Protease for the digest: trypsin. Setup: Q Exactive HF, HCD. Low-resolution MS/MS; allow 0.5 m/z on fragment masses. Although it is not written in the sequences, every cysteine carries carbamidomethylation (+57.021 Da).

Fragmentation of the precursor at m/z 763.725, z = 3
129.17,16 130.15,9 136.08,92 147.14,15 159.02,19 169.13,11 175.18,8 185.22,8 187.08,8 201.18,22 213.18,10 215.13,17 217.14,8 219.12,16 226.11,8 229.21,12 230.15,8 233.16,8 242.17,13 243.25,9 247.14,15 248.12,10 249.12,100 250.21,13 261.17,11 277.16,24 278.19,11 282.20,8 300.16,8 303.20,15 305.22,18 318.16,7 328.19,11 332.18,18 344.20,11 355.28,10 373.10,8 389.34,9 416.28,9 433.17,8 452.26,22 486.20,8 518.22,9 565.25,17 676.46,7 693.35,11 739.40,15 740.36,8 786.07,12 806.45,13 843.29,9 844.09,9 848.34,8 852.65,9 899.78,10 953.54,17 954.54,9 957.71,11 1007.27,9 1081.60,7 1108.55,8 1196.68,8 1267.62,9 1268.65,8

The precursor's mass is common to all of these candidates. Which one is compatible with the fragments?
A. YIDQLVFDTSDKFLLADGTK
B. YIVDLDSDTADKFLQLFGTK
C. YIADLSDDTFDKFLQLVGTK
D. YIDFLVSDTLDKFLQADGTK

Answer: B, YIVDLDSDTADKFLQLFGTK. b and y ions matched: 8 for A, 17 for B, 5 for C and 7 for D.

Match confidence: 99%
Fragment annotation:
147.14 y1 +K
305.22 y3 +GT
452.26 y4 +F
565.25 y5 +L
693.35 y6 +Q
806.45 y7 +L
953.54 y8 +F
1081.60 y9 +K
1196.68 y10 +D
1267.62 y11 +A
786.07 y14(2+) +SDT
843.29 y15(2+) +D
957.71 y17(2+) +DL
1007.27 y18(2+) +V
277.16 b2 +YI
249.12 a2
136.08 imm. Y
954.54 y8 iso1
1268.65 y11 iso1